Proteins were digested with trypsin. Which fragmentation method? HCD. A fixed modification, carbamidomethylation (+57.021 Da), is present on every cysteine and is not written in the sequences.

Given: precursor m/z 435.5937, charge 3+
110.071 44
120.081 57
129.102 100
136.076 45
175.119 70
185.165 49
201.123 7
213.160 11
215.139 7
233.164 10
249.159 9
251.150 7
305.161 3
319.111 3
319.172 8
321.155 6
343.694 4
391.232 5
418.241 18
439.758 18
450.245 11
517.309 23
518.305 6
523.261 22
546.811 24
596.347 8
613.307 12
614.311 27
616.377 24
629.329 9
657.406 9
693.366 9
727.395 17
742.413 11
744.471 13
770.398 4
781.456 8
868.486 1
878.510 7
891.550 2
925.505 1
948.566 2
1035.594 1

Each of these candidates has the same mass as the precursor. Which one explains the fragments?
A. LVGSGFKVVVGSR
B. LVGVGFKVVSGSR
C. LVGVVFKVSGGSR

A

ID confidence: secure
Identified fragments: 120.081 (immonium F); 175.119 (y1); 185.165 (a2); 213.160 (b2); 319.172 (y3); 418.241 (y4); 517.309 (y5); 518.305 (y10 2+); 546.811 (y11 2+); 596.347 (y12 2+); 616.377 (y6); 744.471 (y7); 948.566 (y9); 1035.594 (y10)